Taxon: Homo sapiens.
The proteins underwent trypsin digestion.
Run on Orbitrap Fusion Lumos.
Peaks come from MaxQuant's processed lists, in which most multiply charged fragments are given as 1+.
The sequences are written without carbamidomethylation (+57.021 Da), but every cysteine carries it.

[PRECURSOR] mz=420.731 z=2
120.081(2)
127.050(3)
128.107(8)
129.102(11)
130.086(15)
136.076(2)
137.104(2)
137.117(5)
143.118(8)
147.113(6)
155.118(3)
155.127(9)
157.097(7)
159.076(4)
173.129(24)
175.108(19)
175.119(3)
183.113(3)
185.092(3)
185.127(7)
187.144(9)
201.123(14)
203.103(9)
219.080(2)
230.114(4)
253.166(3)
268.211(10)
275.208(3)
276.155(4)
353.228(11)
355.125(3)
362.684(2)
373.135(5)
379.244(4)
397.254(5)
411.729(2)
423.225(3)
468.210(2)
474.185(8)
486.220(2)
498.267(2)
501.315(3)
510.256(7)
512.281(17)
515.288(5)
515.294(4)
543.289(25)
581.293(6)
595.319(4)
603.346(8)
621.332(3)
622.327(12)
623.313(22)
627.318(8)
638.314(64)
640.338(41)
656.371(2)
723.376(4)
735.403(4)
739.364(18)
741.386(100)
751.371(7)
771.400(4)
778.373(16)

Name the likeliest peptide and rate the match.
VTQDELK[Label:13C(6)15N(2)]
Chance of being right: 99%

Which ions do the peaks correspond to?
y1-H2O (137.117) | y1 (155.127) | a2 (173.129) | b2-H2O (183.113) | b2 (201.123) | internal-TQ (230.114) | y2 (268.211) | internal-QDE-H2O (355.125) | y6-NH3++ (362.684) | internal-QDE (373.135) | y3-H2O (379.244) | y3 (397.254) | parent-H2O++ (411.729) | internal-TQDE (474.185) | internal-QDEL (486.220) | y4 (512.281) | y5-H2O (622.327) | y5-NH3 (623.313) | y5 (640.338) | y6-H2O (723.376) | y6 (741.386)

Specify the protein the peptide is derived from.
Nucleolin (NCL, P19338), residues 404 to 410.